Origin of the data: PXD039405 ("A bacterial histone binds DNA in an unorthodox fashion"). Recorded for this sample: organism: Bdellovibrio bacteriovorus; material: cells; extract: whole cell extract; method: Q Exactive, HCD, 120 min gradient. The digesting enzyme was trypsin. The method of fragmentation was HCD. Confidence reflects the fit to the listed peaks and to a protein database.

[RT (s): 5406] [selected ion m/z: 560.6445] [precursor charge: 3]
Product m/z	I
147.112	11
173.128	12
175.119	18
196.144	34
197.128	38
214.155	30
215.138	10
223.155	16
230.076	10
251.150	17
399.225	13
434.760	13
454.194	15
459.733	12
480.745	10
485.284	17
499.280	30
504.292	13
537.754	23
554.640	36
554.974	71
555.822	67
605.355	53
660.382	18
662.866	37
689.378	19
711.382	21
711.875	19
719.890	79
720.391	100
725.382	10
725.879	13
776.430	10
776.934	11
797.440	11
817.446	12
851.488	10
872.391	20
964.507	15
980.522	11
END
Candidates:
* QINDVIENIRPNVR	firm
Modifications: none
Molecular formula: C71H122N24O23
Mass error: +0.1 ppm
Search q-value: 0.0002
Observed mass: 1678.912 Da
Annotation:
720.39 y12++ 13C
719.89 y12++
554.97 prec-NH3+++
555.82 y9++
605.36 y10++
662.87 y11++
554.64 prec-H2O+++
214.16 a2+
499.28 y8++
711.38 y12-NH3++
175.12 y1+
485.28 y4+
454.19 b4-NH3+
434.76 y7++
776.93 y13++ 13C
980.52 y8-NH3+
776.43 y13++
230.08 ND internal
851.49 y7-NH3+